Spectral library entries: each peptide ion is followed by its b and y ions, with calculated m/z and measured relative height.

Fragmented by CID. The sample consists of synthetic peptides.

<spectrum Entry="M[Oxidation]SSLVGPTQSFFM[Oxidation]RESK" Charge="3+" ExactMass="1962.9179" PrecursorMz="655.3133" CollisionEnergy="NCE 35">
<mz_array>234.145 235.075 322.107 407.200 435.191 534.259 588.279 591.281 638.803 687.330 688.333 715.840 765.375 821.917 865.897 908.949</mz_array>
<intensity_array>0.020 0.070 0.020 0.020 0.030 0.080 0.010 0.030 0.040 0.140 0.020 1.000 0.760 0.380 0.460 0.120</intensity_array>
<ann>"y2+" "b2+" "b3+" "y6++" "b4+" "b5+" "y9++" "b6+" "y10++" "y11++" "b7+" "y12++" "y13++" "y14++" "b15++" "y16++"</ann>
</spectrum>

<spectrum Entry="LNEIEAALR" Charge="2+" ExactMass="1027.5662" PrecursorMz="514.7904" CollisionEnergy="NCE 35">
<mz_array>175.119 215.642 228.134 288.203 336.706 357.177 359.240 401.227 430.277 458.248 470.261 559.320 599.304 670.341 672.404 741.378 801.446 854.462 915.489</mz_array>
<intensity_array>0.355 0.016 0.323 0.323 0.016 0.419 0.145 0.210 0.306 0.258 0.371 1.000 0.129 0.161 0.887 0.113 0.791 0.097 0.081</intensity_array>
<ann>"y1+" "y4++" "b2+" "y2+" "y6++" "b3+" "y3+" "y7++" "y4+" "y8++" "b4+" "y5+" "b5+" "b6+" "y6+" "b7+" "y7+" "b8+" "y8+"</ann>
</spectrum>

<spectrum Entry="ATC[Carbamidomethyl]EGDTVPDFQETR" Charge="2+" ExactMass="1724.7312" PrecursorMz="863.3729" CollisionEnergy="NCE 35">
<mz_array>405.209 462.165 533.268 634.214 680.336 735.261 777.330 834.330 892.416 991.484 1092.532 1193.478 1207.559 1264.580 1321.536 1393.623</mz_array>
<intensity_array>0.020 0.020 0.040 0.040 0.040 0.040 0.040 0.400 1.000 0.100 0.050 0.020 0.020 0.030 0.010 0.010</intensity_array>
<ann>"y3+" "b4+" "y4+" "b6+" "y5+" "b7+" "y13++" "b8+" "y7+" "y8+" "y9+" "b11+" "y10+" "y11+" "b12+" "y12+"</ann>
</spectrum>

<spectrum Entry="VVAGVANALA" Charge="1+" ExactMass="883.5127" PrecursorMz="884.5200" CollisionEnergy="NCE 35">
<mz_array>327.203 426.271 459.256 497.308 611.351 615.346 682.388 686.383 795.472</mz_array>
<intensity_array>0.020 0.050 0.020 0.060 0.070 0.060 0.530 0.150 1.000</intensity_array>
<ann>"b4+" "b5+" "y5+" "b6+" "b7+" "y7+" "b8+" "y8+" "b9+"</ann>
</spectrum>

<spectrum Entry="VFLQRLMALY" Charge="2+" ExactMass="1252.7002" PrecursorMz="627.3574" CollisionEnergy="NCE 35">
<mz_array>182.081 247.144 295.165 360.228 366.202 444.760 480.278 488.287 497.243 504.289 536.820 610.327 644.388 757.472 766.428 888.512 894.487 959.549 1007.571 1072.634</mz_array>
<intensity_array>0.040 0.060 0.200 0.030 0.120 0.020 0.450 0.100 0.080 0.080 1.000 0.040 0.080 0.140 0.070 0.520 0.080 0.500 0.150 0.210</intensity_array>
<ann>"y1+" "b2+" "y2+" "b3+" "y3+" "b7++" "b8++" "b4+" "y4+" "y8++" "b9++" "y5+" "b5+" "b6+" "y6+" "b7+" "y7+" "b8+" "y8+" "b9+"</ann>
</spectrum>

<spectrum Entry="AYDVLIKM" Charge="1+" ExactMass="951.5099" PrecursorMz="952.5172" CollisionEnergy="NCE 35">
<mz_array>278.153 350.135 391.237 449.203 504.321 562.287 603.390 675.371 718.417 803.466</mz_array>
<intensity_array>0.030 0.230 0.100 0.240 0.090 1.000 0.160 0.690 0.050 0.050</intensity_array>
<ann>"y2+" "b3+" "y3+" "b4+" "y4+" "b5+" "y5+" "b6+" "y6+" "b7+"</ann>
</spectrum>

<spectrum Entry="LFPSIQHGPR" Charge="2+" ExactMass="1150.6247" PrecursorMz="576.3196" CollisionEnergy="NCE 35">
<mz_array>261.160 272.172 329.193 397.717 446.243 466.252 489.264 519.778 558.329 594.311 707.395 794.427 823.446 891.480</mz_array>
<intensity_array>0.020 0.010 0.020 0.010 1.000 0.030 0.020 0.060 0.070 0.030 0.020 0.020 0.010 0.150</intensity_array>
<ann>"b2+" "y2+" "y3+" "y7++" "y8++" "y4+" "b9++" "y9++" "b5+" "y5+" "y6+" "y7+" "b7+" "y8+"</ann>
</spectrum>

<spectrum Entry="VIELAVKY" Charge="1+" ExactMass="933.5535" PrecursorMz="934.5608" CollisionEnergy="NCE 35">
<mz_array>310.176 342.202 409.245 455.286 480.282 526.324 593.366 625.392 722.408 753.487 835.492</mz_array>
<intensity_array>0.100 0.110 0.110 0.170 0.100 1.000 0.150 0.800 0.100 0.400 0.020</intensity_array>
<ann>"y2+" "b3+" "y3+" "b4+" "y4+" "b5+" "y5+" "b6+" "y6+" "b7+" "y7+"</ann>
</spectrum>

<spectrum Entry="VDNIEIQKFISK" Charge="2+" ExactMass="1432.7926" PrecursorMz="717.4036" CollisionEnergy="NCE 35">
<mz_array>215.103 234.145 329.146 347.229 375.729 470.759 494.297 496.792 544.293 553.334 571.272 600.835 610.356 622.392 644.351 667.869 684.356 750.451 863.535 940.510 1087.578 1200.662 1219.704 1287.694</mz_array>
<intensity_array>0.030 0.180 0.020 0.150 0.010 0.110 0.440 0.010 0.020 0.120 0.080 0.030 1.000 0.010 0.010 0.180 0.030 0.010 0.020 0.180 0.130 0.310 0.040 0.130</intensity_array>
<ann>"b2+" "y2+" "b3+" "y3+" "y6++" "b8++" "y4+" "y8++" "b9++" "y9++" "b5+" "b10++" "y10++" "y5+" "b11++" "y11++" "b6+" "y6+" "y7+" "b8+" "b9+" "b10+" "y10+" "b11+"</ann>
</spectrum>

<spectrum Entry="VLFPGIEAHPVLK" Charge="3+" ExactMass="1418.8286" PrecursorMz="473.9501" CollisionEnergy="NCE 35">
<mz_array>213.160 360.228 456.318 457.281 531.293 604.345 660.887</mz_array>
<intensity_array>0.210 0.099 0.062 0.025 0.444 1.000 0.123</intensity_array>
<ann>"b2+" "b3+" "y4+" "b4+" "b10++" "y11++" "y12++"</ann>
</spectrum>

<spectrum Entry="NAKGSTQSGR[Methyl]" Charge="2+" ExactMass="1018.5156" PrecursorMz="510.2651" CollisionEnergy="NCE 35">
<mz_array>186.087 189.135 246.156 280.145 314.182 333.188 353.678 371.204 416.201 417.725 453.244 458.236 461.247 559.283 562.294 649.326 687.342 706.348 774.374 831.396 834.443</mz_array>
<intensity_array>0.040 0.030 0.090 0.640 0.040 0.030 0.020 0.060 0.020 0.840 0.140 0.070 0.050 0.020 0.080 0.160 0.030 1.000 0.010 0.020 0.100</intensity_array>
<ann>"b2+" "y1+" "y2+" "b6++" "b3+" "y3+" "y7++" "b4+" "b9++" "y8++" "y9++" "b5+" "y4+" "b6+" "y5+" "y6+" "b7+" "y7+" "b8+" "b9+" "y8+"</ann>
</spectrum>

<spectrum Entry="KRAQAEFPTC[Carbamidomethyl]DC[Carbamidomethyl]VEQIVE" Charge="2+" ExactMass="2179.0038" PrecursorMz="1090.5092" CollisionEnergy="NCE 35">
<mz_array>484.299 488.271 555.336 684.379 782.356 831.447 846.877 876.413 910.906 928.500 967.448 991.440 1016.983 1026.462 1029.548 1189.578 1304.605 1349.571 1464.636 1496.640 1563.704 1692.747</mz_array>
<intensity_array>0.020 0.010 0.020 0.130 0.040 0.290 0.080 0.020 0.250 0.030 0.700 0.020 1.000 0.080 0.020 0.010 0.200 0.160 0.010 0.070 0.070 0.060</intensity_array>
<ann>"b4+" "y4+" "b5+" "b6+" "b13++" "b7+" "b14++" "y7+" "b15++" "b8+" "b16++" "y8+" "b17++" "y17++" "b9+" "b10+" "b11+" "y11+" "b12+" "y12+" "b13+" "b14+"</ann>
</spectrum>

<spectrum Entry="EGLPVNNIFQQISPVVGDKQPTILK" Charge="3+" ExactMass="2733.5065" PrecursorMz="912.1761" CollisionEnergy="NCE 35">
<mz_array>500.295 571.381 647.890 691.406 747.948 876.007 949.541 999.583 1006.083 1063.104 1120.126 1169.660 1218.187 1294.773</mz_array>
<intensity_array>0.045 0.045 0.091 0.318 0.091 0.136 0.909 0.045 0.273 0.409 0.954 0.136 1.000 0.045</intensity_array>
<ann>"y9++" "y5+" "y12++" "y13++" "y14++" "y16++" "y17++" "y9+" "y18++" "y19++" "y20++" "y21++" "y22++" "y12+"</ann>
</spectrum>

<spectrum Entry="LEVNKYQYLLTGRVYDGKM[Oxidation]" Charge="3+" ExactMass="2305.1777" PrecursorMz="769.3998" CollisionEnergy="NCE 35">
<mz_array>243.134 342.202 351.170 456.245 466.197 471.229 519.766 521.753 576.308 578.295 584.340 629.260 632.850 634.837 683.374 711.885 716.369 728.328 747.404 780.398 789.936 839.470 861.930 875.462 884.429 921.001 925.977 941.451 978.515 982.999 1007.026 1032.533 1038.526 1042.499 1071.073 1151.609 1155.583 1264.694 1268.667 1431.730</mz_array>
<intensity_array>0.060 0.030 0.150 0.030 0.040 0.020 0.020 0.040 0.020 0.030 0.040 0.040 0.020 0.060 0.080 0.020 0.080 0.040 0.060 0.050 0.040 0.080 0.350 0.060 0.010 0.120 0.160 0.110 1.000 0.260 0.090 0.130 0.060 0.080 0.650 0.050 0.050 0.020 0.020 0.010</intensity_array>
<ann>"b2+" "b3+" "y3+" "b4+" "y4+" "y8++" "b8++" "y9++" "b9++" "y10++" "b5+" "y5+" "b10++" "y11++" "b11++" "b12++" "y12++" "y6+" "b6+" "y13++" "b13++" "b14++" "y14++" "b7+" "y7+" "b15++" "y15++" "y8+" "b16++" "y16++" "b17++" "y17++" "b8+" "y9+" "b18++" "b9+" "y10+" "b10+" "y11+" "y12+"</ann>
</spectrum>